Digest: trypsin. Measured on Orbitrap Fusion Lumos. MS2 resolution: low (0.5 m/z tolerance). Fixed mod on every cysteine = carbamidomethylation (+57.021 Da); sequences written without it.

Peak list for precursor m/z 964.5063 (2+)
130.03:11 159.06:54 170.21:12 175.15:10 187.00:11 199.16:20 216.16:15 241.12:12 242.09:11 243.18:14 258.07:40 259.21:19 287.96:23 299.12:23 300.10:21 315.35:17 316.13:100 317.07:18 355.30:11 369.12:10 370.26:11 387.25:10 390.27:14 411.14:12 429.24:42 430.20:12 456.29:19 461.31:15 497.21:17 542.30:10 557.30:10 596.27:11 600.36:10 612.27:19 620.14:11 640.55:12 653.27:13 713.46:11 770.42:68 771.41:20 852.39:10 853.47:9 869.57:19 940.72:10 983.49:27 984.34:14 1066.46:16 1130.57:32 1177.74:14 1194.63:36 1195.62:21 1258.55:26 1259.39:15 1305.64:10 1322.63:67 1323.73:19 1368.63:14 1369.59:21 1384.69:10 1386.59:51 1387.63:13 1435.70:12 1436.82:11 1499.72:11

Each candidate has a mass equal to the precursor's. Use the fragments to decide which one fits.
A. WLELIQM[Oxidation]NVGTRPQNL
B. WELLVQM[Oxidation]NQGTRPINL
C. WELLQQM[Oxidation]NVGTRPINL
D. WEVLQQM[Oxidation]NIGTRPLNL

Candidate C, WELLQQM[Oxidation]NVGTRPINL. Matched b and y ions stand at 5 for A, 9 for B, 13 for C and 5 for D.

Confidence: 99%
Fragment assignments: b2 = 316.13 | b3-H2O = 411.14 | b3 = 429.24 | b3 isotope = 430.20 | y4 = 456.29 | b4 = 542.30 | y5 = 612.27 | b5-NH3 = 653.27 | y6 = 713.46 | y7 = 770.42 | y7 isotope = 771.41 | y8 = 869.57 | y9 = 983.49 | y9 isotope = 984.34 | y10 = 1130.57 | y11 = 1258.55 | y11 isotope = 1259.39 | y12-H2O = 1368.63 | y12 = 1386.59 | y12 isotope = 1387.63 | y13 = 1499.72